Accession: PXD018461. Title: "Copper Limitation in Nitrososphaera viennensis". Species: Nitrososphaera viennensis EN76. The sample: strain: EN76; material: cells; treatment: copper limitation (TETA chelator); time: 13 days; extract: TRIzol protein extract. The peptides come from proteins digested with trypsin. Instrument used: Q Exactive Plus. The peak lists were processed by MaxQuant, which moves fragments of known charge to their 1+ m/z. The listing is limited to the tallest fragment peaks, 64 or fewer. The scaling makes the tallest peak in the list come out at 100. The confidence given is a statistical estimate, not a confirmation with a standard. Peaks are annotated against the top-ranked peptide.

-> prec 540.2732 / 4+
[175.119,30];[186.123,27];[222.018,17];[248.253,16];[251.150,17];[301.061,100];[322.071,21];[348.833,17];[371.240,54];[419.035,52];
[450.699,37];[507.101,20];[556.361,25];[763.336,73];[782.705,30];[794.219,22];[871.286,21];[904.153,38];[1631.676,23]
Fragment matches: {"y1": 175.119, "y3": 371.240, "y3++": 186.123, "y5": 556.361, "b6": 763.336, "b7++": 450.699}
Likeliest peptide: NREEYAHIVTEEMGKPVR (high, 90%)
Chemical formula: C92H148N28O30S
Theoretical neutral mass: 2157.0637 Da
Precursor error: +0.0 ppm
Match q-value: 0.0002
Source protein: Succinate-semialdehyde dehydrogenase (gabD, A0A060HQR8)
Protein positions: 63-80
Observed mass: 2157.064 Da
Order taken from the database: N1-A6, I8-M13, G14-K15, P16-V17